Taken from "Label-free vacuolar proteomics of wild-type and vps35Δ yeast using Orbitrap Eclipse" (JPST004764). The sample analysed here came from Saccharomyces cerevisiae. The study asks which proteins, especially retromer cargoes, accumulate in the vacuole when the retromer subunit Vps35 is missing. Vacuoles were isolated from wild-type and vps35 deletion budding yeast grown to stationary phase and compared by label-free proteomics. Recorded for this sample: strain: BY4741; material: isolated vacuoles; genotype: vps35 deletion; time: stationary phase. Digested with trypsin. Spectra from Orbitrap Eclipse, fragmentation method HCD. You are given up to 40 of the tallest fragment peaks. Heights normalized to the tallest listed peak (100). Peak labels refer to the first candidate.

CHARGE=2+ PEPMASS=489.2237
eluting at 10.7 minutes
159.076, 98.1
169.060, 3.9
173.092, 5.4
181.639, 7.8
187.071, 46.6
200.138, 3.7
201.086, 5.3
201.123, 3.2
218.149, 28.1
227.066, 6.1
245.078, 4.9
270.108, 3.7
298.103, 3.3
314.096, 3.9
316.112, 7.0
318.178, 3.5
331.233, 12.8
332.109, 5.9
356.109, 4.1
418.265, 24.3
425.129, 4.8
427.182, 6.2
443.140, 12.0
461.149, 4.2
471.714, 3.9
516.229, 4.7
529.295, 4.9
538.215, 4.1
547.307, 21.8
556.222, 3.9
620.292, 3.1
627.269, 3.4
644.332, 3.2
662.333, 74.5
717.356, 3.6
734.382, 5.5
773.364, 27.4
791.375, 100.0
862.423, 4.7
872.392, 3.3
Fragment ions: 218.149 is y(2), 331.233 is y(3), 418.265 is y(4), 547.307 is y(5), 662.333 is y(6), 791.375 is y(7), 187.071 is b(2), 316.112 is b(3), 200.138 is y(2)-H2O, 201.123 is y(2)-NH3, 529.295 is y(5)-H2O, 773.364 is y(7)-H2O, 169.060 is b(2)-H2O, 298.103 is b(3)-H2O, 159.076 is a(2), 173.092 is int. AE-CO, 201.086 is int. AE, 227.066 is int. ED-H2O, 245.078 is int. ED, 314.096 is int. DES-H2O, 332.109 is int. DES, 461.149 is int. EDES
Candidates:
#1 DAEDESLAK (99%)
PTMs: none
Chemical formula: C39H64N10O19
Precursor mass error: -2.1 ppm
Source protein: Rho GDP-dissociation inhibitor (RDI1, Q12434)
Position in protein: 35-43
Organism: Saccharomyces cerevisiae
Precursor neutral mass: 976.433 Da